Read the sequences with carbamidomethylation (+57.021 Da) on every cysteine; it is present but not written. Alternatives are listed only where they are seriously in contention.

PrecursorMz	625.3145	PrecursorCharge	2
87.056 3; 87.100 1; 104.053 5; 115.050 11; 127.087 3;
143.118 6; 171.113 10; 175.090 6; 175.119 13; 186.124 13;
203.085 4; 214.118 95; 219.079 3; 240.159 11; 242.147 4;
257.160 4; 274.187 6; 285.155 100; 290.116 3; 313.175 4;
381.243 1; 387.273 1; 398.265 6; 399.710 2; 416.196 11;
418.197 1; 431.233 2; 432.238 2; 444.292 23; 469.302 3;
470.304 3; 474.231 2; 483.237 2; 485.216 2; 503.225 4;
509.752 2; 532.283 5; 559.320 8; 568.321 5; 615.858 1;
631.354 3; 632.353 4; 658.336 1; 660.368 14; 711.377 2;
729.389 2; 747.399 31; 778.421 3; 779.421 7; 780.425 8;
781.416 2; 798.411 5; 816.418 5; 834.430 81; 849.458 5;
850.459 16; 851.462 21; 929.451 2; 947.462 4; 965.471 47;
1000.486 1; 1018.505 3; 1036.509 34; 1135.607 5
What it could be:
#1 [Carbamyl]-AVAMSSTDGLVR | 85%
PTMs: carbamylation on the N-terminus
Explained intensity: 80%
Cleavages seen: 11 of 11
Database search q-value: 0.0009
Protein: ATP synthase subunit beta (atpD, P26527)
Species: Synechocystis sp.
Precursor neutral mass: 1248.614 Da
Interpreted peaks: 87.056 a(1), 104.053 imm M, 115.050 b(1), 143.118 int VA-CO, 171.113 int VA, 175.090 int AM-CO, 175.119 y(1), 186.124 a(2), 203.085 int AM, 214.118 b(2), 219.079 int MS, 257.160 a(3), 274.187 y(2), 285.155 b(3), 290.116 int AMS, 387.273 y(3), 416.196 b(4), 444.292 y(4), 474.231 y(9)-H2O(2+), 483.237 y(9)(2+), 485.216 b(5)-H2O, 503.225 b(5), 509.752 y(10)-H2O(2+), 559.320 y(5), 660.368 y(6), 729.389 y(7)-H2O, 747.399 y(7), 816.418 y(8)-H2O, 834.430 y(8), 947.462 y(9)-H2O, 965.471 y(9), 1018.505 y(10)-H2O, 1036.509 y(10)

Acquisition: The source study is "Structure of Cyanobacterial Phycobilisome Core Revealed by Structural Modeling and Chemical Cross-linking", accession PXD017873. Source organism: Synechocystis sp. PCC 6803 substr. GT-S. The sample: treatment: BS3 chemical cross-linking. Proteolysis: trypsin. The instrument used was Q Exactive HF.